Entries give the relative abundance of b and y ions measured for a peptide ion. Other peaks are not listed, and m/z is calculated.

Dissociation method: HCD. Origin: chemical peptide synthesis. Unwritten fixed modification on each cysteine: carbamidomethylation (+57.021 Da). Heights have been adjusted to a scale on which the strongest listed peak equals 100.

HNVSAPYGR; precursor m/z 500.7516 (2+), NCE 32
(863.437 100) y8,
(749.394 69) y7,
(650.326 65) y6,
(252.109 58) b2,
(492.257 33) y4,
(563.294 15) y5,
(351.178 11) b3,
(175.119 9) y1,
(509.247 5) b5,
(432.222 4) y8^2+,
(438.210 2) b4,
(232.140 2) y2,
(395.204 1) y3,
(303.653 1) b6^2+,
(826.384 1) b8,
(246.632 1) y4^2+

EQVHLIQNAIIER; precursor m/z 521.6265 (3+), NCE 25
(417.246 100) y3,
(530.330 83) y4,
(715.410 31) y6,
(601.367 24) y5,
(481.756 20) b8^2+,
(517.275 20) b9^2+,
(720.404 12) b6,
(304.162 12) y2,
(304.164 12) b5^2+,
(1033.542 10) b9,
(607.320 9) b5,
(848.462 9) b7,
(843.468 8) y7,
(653.385 7) y11^2+,
(424.735 7) b7^2+,
(265.668 7) y4^2+,
(175.119 6) y1,
(422.238 5) y7^2+,
(962.505 4) b8,
(209.126 3) y3^2+,
(494.236 3) b4,
(603.851 3) y10^2+,
(258.108 3) b2,
(358.208 2) y6^2+,
(717.415 2) y12^2+,
(301.187 2) y5^2+

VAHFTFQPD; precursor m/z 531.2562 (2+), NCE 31
(231.098 100) y2,
(831.415 17) b7,
(308.172 16) b3,
(556.288 11) b5,
(703.356 11) b6,
(455.240 8) b4,
(134.045 4) y1,
(352.182 1) b6^2+

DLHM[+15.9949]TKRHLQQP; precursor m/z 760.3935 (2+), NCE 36
(366.177 100) b3,
(1007.574 43) y8,
(702.862 31) b11^2+,
(702.880 31) y11^2+,
(638.833 28) b10^2+,
(116.071 26) y1,
(778.432 18) y6,
(906.527 16) y7,
(574.803 13) b9^2+,
(513.213 12) b4,
(244.129 12) y2,
(1035.515 9) b8